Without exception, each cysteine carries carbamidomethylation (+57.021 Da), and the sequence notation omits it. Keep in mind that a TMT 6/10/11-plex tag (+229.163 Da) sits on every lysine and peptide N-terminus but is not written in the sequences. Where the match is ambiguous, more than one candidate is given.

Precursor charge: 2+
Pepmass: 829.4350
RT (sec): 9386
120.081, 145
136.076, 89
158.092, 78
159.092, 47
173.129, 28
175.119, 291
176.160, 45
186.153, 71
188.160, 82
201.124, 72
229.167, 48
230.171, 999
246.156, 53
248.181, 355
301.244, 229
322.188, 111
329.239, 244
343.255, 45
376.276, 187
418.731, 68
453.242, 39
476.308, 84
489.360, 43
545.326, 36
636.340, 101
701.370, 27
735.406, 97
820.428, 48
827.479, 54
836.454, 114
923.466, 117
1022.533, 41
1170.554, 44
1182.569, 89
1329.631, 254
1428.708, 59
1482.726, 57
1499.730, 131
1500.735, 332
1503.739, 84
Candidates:
1) VFCVTSCSLSLR, probability 99%
Mods: only the fixed ones
Molecular formula: C68[13C]4H121N18[15N]O21S2
Bonds covered: 7 of 11
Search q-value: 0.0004
Species: Homo sapiens
Observed mass: 1656.855 Da
Order not fixed by the main ion series: S6-S8, L9-L11
Marked peaks: imm. F = 120.081, y1-NH3 = 158.092, y1 = 175.119, cleaved tag = 230.171, a1 = 301.244, b1 = 329.239, b2 = 476.308, b3 = 636.340, b4 = 735.406, precursor-H2O²⁺ = 820.428, b5 = 836.454, y8 = 923.466, y9 = 1022.533, b8 = 1170.554, y10 = 1182.569, y11 = 1329.631

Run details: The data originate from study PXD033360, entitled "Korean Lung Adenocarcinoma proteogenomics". In terms of species, the sample is from Homo sapiens. The sample: material: lung tissue; clinical group: never-smoker lung adenocarcinoma without EGFR or ALK alteration; extract: tryptic peptides, high-pH reversed-phase fraction, global proteome; fraction: 22. The peptides result from digestion with trypsin. Mass spectrometer: Q Exactive. Fragmentation method: HCD.